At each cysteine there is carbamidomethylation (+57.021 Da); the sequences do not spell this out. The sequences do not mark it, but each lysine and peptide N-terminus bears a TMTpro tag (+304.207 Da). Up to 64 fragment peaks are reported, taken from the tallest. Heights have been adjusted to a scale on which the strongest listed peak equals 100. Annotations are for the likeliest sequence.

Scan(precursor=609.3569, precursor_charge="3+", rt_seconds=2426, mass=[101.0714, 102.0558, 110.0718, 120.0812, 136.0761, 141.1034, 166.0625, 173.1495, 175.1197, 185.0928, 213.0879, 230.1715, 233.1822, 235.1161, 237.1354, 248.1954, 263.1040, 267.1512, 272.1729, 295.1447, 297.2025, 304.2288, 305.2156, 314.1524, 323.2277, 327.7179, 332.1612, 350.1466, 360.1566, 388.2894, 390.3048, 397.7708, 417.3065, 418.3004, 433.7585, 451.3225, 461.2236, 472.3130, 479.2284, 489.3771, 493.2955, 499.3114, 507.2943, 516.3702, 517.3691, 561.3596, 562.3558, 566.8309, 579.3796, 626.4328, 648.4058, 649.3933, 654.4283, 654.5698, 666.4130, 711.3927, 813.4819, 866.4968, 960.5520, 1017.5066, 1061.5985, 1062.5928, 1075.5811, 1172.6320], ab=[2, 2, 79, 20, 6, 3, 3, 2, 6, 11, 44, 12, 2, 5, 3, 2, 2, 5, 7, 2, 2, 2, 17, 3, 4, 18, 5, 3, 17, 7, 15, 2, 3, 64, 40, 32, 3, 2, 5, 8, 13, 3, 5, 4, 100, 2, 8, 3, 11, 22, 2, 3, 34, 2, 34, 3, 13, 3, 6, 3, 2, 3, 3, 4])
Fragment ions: {"y1": 451.3225, "y2": 579.3796, "y3": 666.4130, "y4": 813.4819, "y5": 960.5520, "y6": 1075.5811, "y7": 1172.6320, "b1": 418.3004, "b2": 517.3691, "b3": 654.4283, "b3++": 327.7179, "b5++": 433.7585, "b6++": 507.2943, "y2-NH3": 562.3558, "y3-H2O": 648.4058, "y3-NH3": 649.3933, "a1": 390.3048, "a2": 489.3771, "a3": 626.4328, "internal PD-CO": 185.0928, "internal PD": 213.0879, "internal VH": 237.1354, "internal DF": 263.1040, "internal FF-CO": 267.1512, "internal FF": 295.1447, "internal HPD": 350.1466, "internal PDF": 360.1566, "immonium Q": 101.0714, "immonium H": 110.0718, "immonium F": 120.0812, "intact tag": 305.2156}
Ranking:
1. LVHPDFFSQK, very strong
Mods: only the fixed ones; Calculated mass: 1825.0384 Da; Matched intensity: 83%; Cleavages seen: 9 of 9; From protein: Iron-sulfur cluster co-chaperone protein HscB (Hscb, Q8K3A0)

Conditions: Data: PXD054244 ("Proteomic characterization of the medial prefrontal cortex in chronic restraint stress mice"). This one is from Mus musculus. Experimental condition: material: medial prefrontal cortex. Digest: trypsin. Mass spectrometer: Orbitrap Fusion Lumos.